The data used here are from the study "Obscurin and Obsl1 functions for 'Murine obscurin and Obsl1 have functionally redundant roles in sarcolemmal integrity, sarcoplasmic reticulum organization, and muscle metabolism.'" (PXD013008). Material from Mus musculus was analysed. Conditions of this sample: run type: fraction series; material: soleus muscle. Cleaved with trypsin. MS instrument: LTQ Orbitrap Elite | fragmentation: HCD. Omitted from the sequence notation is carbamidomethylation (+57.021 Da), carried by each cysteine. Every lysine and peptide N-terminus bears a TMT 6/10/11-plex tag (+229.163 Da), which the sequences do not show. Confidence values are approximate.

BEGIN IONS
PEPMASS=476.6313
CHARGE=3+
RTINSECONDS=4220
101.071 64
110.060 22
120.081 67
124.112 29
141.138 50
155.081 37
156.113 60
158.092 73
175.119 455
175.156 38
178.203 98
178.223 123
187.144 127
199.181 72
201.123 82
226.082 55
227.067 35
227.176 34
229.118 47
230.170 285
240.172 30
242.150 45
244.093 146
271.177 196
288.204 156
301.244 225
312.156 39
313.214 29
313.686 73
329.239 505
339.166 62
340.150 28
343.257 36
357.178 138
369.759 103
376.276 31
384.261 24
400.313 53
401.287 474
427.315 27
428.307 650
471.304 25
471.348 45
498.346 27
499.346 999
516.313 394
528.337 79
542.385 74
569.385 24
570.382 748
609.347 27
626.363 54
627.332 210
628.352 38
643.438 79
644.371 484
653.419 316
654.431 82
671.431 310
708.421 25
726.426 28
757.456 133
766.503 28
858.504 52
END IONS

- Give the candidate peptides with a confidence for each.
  {"VVAATLQDIIR": "99%"}

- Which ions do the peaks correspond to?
  175.12  y1
288.20  y2
401.29  y3
516.31  y4
644.37  y5
757.46  y6
858.50  y7
329.24  b1
428.31  b2
499.35  b3
570.38  b4
671.43  b5
158.09  y1-NH3
271.18  y2-NH3
384.26  y3-NH3
626.36  y5-H2O
313.69  y5-H2O^2+
653.42  b5-H2O
766.50  b6-H2O
301.24  a1
400.31  a2
471.35  a3
542.39  a4
643.44  a5
199.18  internal II-CO
201.12  internal DI-CO
227.18  internal II
229.12  internal DI
242.15  internal LQ
244.09  internal QD
357.18  internal LQD
101.07  immonium Q
230.17  cleaved tag